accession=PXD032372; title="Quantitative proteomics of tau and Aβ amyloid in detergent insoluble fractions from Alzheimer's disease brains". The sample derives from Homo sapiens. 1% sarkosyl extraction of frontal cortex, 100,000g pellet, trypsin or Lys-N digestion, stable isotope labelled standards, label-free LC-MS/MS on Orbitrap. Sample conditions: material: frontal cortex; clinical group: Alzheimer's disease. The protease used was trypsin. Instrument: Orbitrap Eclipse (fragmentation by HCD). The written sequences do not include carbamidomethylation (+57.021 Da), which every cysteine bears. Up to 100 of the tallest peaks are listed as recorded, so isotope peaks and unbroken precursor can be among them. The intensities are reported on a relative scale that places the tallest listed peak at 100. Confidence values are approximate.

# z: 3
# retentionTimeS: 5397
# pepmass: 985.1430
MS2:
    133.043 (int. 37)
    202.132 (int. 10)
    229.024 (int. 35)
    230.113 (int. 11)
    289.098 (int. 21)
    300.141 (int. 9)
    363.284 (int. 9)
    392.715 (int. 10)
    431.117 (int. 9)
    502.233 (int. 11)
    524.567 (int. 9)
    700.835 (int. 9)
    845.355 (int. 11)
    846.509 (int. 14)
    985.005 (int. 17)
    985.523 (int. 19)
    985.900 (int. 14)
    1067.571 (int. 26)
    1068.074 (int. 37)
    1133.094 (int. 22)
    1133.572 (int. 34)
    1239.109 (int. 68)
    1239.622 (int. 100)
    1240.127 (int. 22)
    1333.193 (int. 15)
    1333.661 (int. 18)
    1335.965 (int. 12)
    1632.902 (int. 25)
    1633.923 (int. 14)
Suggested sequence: GACSTPDMPQFEPVKTETMTVSSLAIR
Conf.: 60%
Measured neutral mass: 2952.407 Da
Interpreted peaks: imm C(cam) = 133.043, b3 = 289.098, int PQFE = 502.233, y8 = 846.509, y19^2+ = 1067.571, y19^2+ isotope = 1068.074, y20^2+ = 1133.094, y15 = 1632.902